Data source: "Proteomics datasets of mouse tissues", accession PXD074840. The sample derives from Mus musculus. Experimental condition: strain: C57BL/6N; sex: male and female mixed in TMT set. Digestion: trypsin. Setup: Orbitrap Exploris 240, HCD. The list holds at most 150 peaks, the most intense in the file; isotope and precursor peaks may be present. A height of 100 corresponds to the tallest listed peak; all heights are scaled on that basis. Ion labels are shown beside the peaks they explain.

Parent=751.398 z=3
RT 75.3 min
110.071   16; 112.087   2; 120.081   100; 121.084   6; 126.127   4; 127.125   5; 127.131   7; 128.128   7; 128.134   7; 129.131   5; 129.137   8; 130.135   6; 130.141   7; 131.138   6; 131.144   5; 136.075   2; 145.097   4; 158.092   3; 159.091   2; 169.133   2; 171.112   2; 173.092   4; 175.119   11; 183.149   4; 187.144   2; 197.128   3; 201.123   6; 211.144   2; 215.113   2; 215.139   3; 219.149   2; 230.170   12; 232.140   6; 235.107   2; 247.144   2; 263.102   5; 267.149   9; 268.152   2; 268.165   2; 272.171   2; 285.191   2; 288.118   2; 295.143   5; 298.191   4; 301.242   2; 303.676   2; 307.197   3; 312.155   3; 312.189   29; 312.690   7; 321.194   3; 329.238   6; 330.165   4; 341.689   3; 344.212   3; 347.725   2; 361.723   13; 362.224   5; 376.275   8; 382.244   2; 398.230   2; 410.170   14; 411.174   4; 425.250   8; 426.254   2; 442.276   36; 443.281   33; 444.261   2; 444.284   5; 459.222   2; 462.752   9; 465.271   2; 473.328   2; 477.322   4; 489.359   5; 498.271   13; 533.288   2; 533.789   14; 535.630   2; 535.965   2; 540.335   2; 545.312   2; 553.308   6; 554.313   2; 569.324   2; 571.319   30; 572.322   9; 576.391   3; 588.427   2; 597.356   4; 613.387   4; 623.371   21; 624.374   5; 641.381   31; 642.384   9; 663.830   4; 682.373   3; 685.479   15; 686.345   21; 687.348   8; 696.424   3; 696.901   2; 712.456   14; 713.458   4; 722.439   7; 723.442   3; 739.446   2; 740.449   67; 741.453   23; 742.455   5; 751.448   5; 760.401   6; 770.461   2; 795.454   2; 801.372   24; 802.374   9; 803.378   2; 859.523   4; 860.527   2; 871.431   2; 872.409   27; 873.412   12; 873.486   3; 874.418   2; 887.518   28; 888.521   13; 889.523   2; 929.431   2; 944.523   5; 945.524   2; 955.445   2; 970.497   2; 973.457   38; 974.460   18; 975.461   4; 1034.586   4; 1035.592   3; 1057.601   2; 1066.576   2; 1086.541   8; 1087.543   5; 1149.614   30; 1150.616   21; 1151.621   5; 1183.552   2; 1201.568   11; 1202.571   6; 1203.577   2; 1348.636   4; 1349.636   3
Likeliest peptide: none found
Measured neutral mass: 2251.172 Da